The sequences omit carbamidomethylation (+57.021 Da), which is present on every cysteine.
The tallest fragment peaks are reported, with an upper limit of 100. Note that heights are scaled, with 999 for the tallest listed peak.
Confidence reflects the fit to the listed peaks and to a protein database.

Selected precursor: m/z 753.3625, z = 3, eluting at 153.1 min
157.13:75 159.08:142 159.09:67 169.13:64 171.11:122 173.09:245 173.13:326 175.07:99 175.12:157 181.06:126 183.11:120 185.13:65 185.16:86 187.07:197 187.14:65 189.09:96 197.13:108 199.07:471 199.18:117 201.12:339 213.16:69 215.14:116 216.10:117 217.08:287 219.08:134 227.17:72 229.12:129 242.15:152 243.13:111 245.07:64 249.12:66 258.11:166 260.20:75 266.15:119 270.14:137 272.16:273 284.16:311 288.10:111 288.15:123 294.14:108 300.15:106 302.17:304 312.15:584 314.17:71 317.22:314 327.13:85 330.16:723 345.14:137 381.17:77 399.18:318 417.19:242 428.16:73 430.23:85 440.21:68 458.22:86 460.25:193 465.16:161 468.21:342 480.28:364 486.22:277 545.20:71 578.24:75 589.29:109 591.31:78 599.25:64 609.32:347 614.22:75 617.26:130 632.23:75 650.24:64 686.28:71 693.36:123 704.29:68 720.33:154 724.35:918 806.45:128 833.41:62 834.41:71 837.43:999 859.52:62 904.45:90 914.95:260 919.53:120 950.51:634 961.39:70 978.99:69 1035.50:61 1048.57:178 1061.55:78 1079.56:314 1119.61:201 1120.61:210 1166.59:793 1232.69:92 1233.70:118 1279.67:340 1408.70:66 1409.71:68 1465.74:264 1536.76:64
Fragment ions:
- 260.20: y2
- 317.22: y3
- 480.28: y4
- 609.32: y5
- 724.35: y6
- 837.43: y7
- 950.51: y8
- 1079.56: y9
- 1166.59: y10
- 1279.67: y11
- 1408.70: y12
- 1465.74: y13
- 1536.76: y14
- 217.08: b2
- 330.16: b3
- 417.19: b4
- 591.31: y5-18
- 1061.55: y9-18
- 199.07: b2-18
- 312.15: b3-18
- 399.18: b4-18
- 486.22: b5-18
- 617.26: b6-18
- 704.29: b7-18
- 961.39: b10-18
- 189.09: a2
- 302.17: a3
- 159.08: int(SA)
- 171.11: int(GI)
- 173.13: int(SL-28)
- 175.07: int(SS)
- 183.11: int(SL-18)
- 187.07: int(GE)
- 199.18: int(LL-28)
- 201.12: int(SL)
- 215.14: int(EL-28)
- 216.10: int(SAG)
- 219.08: int(SM)
- 227.17: int(LL)
- 229.12: int(LD)
- 243.13: int(EL)
- 245.07: int(DE)
- 258.11: int(AGE)
- 270.14: int(SLS-18)
- 288.15: int(SLS)
- 300.15: int(GEL)
- 345.14: int(SAGE)
- 465.16: int(DEYG)
- 1409.71: y12 13C
Shortlist: {"[+42.0106]-SSLSSMSAGELSELLDEYGIK": "99%"}
PTMs: acetylation on the N-terminus
Monoisotopic mass: 2257.0672 Da
Share of listed intensity explained: 67%
Cleavages seen: 16 of 20
From protein: Si:ch211-150o23.2 (LOC115584691, A0A671TPA9)
Position in protein: 2-22
Taxon: Sparus aurata

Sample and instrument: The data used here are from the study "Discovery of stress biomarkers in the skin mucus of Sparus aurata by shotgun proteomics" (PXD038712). Sample: Sparus aurata. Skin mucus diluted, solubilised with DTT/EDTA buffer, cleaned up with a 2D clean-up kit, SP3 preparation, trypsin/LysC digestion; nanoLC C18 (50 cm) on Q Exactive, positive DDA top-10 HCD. Experimental condition: material: skin mucus; treatment: hypoxia. Cleaved with trypsin. Mass spectrometer used: Q Exactive.